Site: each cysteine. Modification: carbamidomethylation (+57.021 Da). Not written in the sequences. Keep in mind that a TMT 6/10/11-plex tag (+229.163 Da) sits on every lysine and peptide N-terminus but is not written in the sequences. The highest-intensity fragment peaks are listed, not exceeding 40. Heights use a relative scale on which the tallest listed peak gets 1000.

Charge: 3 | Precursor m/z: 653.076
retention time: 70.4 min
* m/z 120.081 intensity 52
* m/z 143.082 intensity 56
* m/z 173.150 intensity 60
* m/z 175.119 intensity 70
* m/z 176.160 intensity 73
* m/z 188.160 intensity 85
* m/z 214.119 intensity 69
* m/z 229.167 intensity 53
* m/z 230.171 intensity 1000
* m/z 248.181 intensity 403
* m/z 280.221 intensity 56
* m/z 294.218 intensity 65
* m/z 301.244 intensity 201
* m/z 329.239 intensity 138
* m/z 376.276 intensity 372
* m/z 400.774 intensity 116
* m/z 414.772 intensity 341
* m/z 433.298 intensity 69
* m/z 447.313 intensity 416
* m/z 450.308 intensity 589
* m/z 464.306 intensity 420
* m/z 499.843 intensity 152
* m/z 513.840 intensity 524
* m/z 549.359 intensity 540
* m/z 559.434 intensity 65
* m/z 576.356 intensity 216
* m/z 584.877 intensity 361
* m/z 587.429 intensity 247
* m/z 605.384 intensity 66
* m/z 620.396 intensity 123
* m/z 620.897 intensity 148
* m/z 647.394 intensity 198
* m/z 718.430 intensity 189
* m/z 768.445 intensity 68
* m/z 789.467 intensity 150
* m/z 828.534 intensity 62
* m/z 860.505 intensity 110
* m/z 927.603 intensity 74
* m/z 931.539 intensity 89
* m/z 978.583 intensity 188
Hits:
1. KPGSVVAAAAAEAK: confident
Mods: only the fixed ones; Chemical formula: C79[13C]12H156N19[15N]3O24; Monoisotopic mass: 1956.1976 Da; Explained intensity: 71%; Bonds covered: 11 of 13; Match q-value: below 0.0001; Protein: Methyl-CpG-binding protein 2 (Mecp2, Q9Z2D6); Residues: 271-284; Taxon: Mus musculus; Order taken from the database: P2-S4
Peak identities:
* m/z 120.081 intensity 52 id ?
* m/z 143.082 intensity 56 id internal-AA
* m/z 173.150 intensity 60 id ?
* m/z 175.119 intensity 70 id ?
* m/z 176.160 intensity 73 id ?
* m/z 188.160 intensity 85 id ?
* m/z 214.119 intensity 69 id internal-AAA
* m/z 229.167 intensity 53 id ?
* m/z 230.171 intensity 1000 id tag ion
* m/z 248.181 intensity 403 id ?
* m/z 280.221 intensity 56 id ?
* m/z 294.218 intensity 65 id b1++
* m/z 301.244 intensity 201 id ?
* m/z 329.239 intensity 138 id ?
* m/z 376.276 intensity 372 id y1+
* m/z 400.774 intensity 116 id ?
* m/z 414.772 intensity 341 id b4++
* m/z 433.298 intensity 69 id ?
* m/z 447.313 intensity 416 id y2+
* m/z 450.308 intensity 589 id ?
* m/z 464.306 intensity 420 id b5++
* m/z 499.843 intensity 152 id ?
* m/z 513.840 intensity 524 id b6++
* m/z 549.359 intensity 540 id b7++
* m/z 559.434 intensity 65 id a1+
* m/z 576.356 intensity 216 id y3+
* m/z 584.877 intensity 361 id b8++
* m/z 587.429 intensity 247 id b1+
* m/z 605.384 intensity 66 id ?
* m/z 620.396 intensity 123 id b9++
* m/z 620.897 intensity 148 id b9++ isotope
* m/z 647.394 intensity 198 id y4+
* m/z 718.430 intensity 189 id y5+
* m/z 768.445 intensity 68 id ?
* m/z 789.467 intensity 150 id y6+
* m/z 828.534 intensity 62 id b4+
* m/z 860.505 intensity 110 id y7+
* m/z 927.603 intensity 74 id b5+
* m/z 931.539 intensity 89 id y8+
* m/z 978.583 intensity 188 id ?

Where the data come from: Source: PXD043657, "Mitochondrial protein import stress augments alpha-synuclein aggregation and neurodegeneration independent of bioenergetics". Sample organism: Mus musculus. Sample details: material: spinal cord, Triton X-100 insoluble fraction; extract: 0.5% Triton X-100 insoluble fraction. Peptides were generated by digestion with trypsin. The mass spectrometer used for acquisition was Orbitrap Fusion Lumos.